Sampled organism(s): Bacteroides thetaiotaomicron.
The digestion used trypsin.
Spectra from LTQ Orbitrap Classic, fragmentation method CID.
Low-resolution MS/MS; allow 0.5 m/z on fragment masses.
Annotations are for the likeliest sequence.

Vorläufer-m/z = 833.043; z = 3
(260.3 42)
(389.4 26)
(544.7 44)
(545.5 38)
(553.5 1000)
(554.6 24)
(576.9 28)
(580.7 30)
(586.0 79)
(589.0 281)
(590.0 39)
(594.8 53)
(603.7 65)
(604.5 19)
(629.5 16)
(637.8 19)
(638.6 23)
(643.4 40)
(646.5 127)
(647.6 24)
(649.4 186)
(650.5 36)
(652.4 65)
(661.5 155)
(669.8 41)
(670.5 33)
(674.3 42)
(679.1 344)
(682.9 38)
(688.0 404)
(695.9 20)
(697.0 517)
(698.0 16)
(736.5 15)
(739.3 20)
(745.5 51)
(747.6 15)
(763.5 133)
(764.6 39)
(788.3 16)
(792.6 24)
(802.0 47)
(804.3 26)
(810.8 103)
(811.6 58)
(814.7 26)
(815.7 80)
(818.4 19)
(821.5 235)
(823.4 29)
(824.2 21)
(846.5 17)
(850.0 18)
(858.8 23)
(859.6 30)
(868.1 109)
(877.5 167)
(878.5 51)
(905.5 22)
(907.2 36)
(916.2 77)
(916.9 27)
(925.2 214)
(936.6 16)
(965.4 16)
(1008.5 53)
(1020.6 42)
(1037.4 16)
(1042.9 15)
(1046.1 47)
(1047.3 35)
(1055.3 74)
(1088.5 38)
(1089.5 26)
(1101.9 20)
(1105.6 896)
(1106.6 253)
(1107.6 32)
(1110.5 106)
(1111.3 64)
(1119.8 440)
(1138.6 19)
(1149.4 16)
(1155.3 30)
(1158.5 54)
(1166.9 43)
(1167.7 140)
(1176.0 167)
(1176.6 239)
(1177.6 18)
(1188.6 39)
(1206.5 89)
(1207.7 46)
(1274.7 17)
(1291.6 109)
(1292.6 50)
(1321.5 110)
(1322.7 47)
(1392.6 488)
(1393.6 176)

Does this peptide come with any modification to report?
No, none to report.

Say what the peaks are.
260.3  y2
389.4  y3
553.5  y9++
589.0  y10++
646.5  y11++
649.4  y5
650.5  y5 isotope
661.5  b12++
688.0  b13-H2O++
695.9  y12++
697.0  b13++
763.5  y6
764.6  y6 isotope
804.3  b7
810.8  b15++
868.1  b16++
877.5  y7
878.5  y7 isotope
905.5  b8
925.2  b17++
1008.5  y8
1020.6  b9
1088.5  y9-NH3
1105.6  y9
1106.6  y9 isotope
1110.5  b20-H2O++
1119.8  b20++
1158.5  y10-H2O
1176.0  b21++
1176.6  y10
1177.6  y10 isotope
1206.5  b11
1291.6  y11
1292.6  y11 isotope
1321.5  b12
1322.7  b12 isotope
1392.6  b13
1393.6  b13 isotope

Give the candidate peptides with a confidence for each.
  STTDYHVTDSVDAPMNNPYELK (confidence 0.99)

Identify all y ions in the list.
y2, y3, y5, y6, y7, y8, y9, y10, y11 and y12.

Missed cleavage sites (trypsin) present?
No.

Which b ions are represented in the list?
b7, b8, b9, b11, b12, b13, b15, b16, b17, b20 and b21.